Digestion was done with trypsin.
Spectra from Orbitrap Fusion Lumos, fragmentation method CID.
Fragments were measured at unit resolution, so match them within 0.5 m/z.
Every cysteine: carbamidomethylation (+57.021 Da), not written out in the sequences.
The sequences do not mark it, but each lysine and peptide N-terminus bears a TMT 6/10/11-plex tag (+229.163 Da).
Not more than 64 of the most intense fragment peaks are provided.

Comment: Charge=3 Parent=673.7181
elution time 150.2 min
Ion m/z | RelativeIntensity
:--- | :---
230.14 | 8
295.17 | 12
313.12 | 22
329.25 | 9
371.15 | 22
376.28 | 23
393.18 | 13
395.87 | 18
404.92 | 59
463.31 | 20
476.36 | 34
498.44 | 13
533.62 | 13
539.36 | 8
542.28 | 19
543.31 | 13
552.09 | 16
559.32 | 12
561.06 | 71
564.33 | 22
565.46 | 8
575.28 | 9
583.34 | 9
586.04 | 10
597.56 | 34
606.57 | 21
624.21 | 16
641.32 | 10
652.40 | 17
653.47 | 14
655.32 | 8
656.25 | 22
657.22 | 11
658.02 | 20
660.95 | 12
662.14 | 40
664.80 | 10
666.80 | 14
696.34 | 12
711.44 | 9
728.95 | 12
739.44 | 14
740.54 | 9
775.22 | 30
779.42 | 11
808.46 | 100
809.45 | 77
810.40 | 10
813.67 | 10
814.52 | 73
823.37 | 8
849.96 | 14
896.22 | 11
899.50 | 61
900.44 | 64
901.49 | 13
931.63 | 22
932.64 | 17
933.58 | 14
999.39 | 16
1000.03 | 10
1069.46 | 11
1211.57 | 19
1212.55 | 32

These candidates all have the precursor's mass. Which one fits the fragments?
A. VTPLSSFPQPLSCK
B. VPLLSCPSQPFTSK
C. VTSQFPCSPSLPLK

Option B.

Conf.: confident, 99%
Ions assigned:
mz,ion
808.46,y5
561.06,y8^2
899.50,b6
404.92,y5^2
597.56,b9-H2O^2
376.28,y1
564.33,y3
606.57,b9^2
463.31,y2
542.28,b8^2
1211.57,b9
652.40,b4
739.44,b5
641.32,y9^2
329.25,b1
711.44,y4
565.46,y3 isotope
655.32,b10^2
539.36,b3